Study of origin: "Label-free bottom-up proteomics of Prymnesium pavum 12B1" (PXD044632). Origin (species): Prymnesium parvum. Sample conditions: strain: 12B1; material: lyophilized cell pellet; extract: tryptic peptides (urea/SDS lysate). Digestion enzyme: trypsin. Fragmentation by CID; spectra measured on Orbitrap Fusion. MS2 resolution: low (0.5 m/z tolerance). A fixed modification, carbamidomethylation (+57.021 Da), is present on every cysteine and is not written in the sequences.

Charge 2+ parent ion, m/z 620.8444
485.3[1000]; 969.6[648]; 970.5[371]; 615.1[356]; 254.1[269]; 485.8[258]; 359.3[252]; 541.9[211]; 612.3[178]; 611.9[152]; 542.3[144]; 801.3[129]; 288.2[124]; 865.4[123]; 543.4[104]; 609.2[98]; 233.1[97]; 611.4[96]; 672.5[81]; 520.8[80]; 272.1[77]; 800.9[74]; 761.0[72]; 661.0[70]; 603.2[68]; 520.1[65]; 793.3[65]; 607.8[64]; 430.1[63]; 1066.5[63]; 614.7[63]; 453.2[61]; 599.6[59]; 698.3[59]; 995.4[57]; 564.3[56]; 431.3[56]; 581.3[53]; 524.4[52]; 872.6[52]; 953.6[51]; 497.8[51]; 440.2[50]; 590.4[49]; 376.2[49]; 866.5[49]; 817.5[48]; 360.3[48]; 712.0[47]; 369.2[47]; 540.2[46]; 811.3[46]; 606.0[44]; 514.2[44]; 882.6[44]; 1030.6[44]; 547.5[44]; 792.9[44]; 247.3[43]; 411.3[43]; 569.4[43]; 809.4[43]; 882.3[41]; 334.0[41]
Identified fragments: y9++ = 485.3, y9 = 969.6, y9 iso1 = 970.5, b3-H2O = 254.1, y3 = 359.3, y10++ = 541.9, prec-H2O++ = 611.9, y7 = 801.3, y2 = 288.2, y5 = 543.4, y6 = 672.5, b3 = 272.1, b8-H2O = 793.3, b7 = 698.3, y8 = 872.6, b10 = 953.6, y3 iso1 = 360.3, b4 = 369.2, b6 = 569.4
Match: ASLPAEELAALR
Confidence: confident, 99%
Mods: none; Formula: C54H93N15O18; Backbone bonds with an ion: 8 of 11; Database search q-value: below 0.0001; Taxon: Prymnesium parvum